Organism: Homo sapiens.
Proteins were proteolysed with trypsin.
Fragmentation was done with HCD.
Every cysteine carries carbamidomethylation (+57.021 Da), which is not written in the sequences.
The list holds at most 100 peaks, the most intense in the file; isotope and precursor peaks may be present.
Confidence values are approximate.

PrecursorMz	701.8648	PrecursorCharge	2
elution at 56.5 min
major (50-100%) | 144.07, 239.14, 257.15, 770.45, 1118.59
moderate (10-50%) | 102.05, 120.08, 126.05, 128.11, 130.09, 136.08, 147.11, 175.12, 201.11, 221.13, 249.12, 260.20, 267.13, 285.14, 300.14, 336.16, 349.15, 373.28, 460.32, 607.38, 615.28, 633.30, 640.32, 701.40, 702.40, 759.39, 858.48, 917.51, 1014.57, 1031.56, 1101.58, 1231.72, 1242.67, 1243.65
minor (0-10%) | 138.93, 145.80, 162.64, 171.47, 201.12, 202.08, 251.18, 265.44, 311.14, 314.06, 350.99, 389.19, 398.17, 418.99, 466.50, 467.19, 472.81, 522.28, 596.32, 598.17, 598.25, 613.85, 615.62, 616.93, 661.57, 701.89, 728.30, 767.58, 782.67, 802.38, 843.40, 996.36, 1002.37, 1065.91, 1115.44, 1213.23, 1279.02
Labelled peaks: 147.11 [y1] | 260.20 [y2] | 373.28 [y3] | 460.32 [y4] | 607.38 [y5] | 770.45 [y6] | 917.51 [y7] | 1031.56 [y8] | 1118.59 [y9] | 285.14 [b2] | 130.09 [y1-NH3] | 1101.58 [y9-NH3] | 267.13 [b2-H2O] | 615.28 [b5-H2O] | 144.07 [a1] | 257.15 [a2] | 201.12 [internal LS] | 202.08 [internal SN] | 311.14 [internal FY] | 349.15 [internal SNF] | 398.17 [internal YFS] | 102.05 [imm(E)] | 120.08 [imm(F)] | 136.08 [imm(Y)]
Call: [+42.0106]-ELSNFYFSIIK
Probability: 99%
Other candidates: n/a
Modifications: acetylation on the N-terminus
Chemical formula: C68H99N13O19
Monoisotopic mass: 1401.7180 Da
Precursor mass error: -2.1 ppm
Protein match: Isoleucine--tRNA ligase, mitochondrial (IARS2, Q9NSE4)
Position in protein: 793-803
Observed mass: 1401.715 Da